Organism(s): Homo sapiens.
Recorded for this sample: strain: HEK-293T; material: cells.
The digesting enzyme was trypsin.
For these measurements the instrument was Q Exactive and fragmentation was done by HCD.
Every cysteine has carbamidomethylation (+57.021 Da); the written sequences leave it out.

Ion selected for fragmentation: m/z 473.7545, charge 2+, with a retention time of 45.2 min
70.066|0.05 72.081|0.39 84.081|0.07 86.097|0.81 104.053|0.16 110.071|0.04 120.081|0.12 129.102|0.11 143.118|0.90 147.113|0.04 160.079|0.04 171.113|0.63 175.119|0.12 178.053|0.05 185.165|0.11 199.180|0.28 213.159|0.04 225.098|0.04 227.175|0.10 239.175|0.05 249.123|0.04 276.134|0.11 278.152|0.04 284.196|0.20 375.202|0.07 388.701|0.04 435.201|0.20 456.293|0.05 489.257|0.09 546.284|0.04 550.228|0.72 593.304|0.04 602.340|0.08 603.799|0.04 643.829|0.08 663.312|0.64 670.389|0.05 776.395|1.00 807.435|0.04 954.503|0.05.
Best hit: AVLIDMER - 0.99
Elemental formula: C40H71N11O13S | Intensity explained: 81% | Bonds covered: 5 of 7 | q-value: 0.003 | Order not shown by the fragments: A1-V2, M6-E7
Assignments: 175.12 y_1; 435.20 y_3; 550.23 y_4; 663.31 y_5; 776.40 y_6; 388.70 y_6^2+; 171.11 b_2; 284.20 b_3; 143.12 a_2; 185.17 VL-CO internal; 199.18 LI-CO internal; 213.16 VL internal; 227.18 LI internal; 72.08 Imm-V; 86.10 Imm-L/I; 104.05 Imm-M